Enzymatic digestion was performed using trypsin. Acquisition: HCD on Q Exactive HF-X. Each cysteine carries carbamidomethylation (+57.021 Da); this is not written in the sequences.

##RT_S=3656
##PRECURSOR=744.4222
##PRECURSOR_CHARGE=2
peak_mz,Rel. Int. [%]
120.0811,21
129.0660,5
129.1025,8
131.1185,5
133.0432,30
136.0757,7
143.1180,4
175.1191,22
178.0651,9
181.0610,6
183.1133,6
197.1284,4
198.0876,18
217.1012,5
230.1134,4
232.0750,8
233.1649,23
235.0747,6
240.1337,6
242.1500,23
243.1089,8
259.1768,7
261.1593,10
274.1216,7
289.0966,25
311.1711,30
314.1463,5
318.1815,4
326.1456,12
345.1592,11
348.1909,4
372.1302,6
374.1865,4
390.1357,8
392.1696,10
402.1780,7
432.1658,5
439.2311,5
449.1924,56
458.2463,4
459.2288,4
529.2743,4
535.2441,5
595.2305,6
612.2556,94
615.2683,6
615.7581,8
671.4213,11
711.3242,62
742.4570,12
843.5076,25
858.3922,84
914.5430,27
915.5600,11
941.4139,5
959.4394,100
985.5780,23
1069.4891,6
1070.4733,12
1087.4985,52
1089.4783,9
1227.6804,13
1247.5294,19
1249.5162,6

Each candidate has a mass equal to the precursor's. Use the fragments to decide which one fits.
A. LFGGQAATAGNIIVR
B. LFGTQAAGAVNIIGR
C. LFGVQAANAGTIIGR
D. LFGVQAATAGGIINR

The peptide is LFGGQAATAGNIIVR (A). Matching b and y ions: 9 for A, 6 for B, 4 for C and 4 for D.

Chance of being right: 0.99
Marked peaks: y1 at 175.1191, y6 at 671.4213, y7 at 742.4570, y8 at 843.5076, y9 at 914.5430, y10 at 985.5780, y13 at 1227.6804, b2 at 261.1593, b3 at 318.1815, a2 at 233.1649, imm. F at 120.0811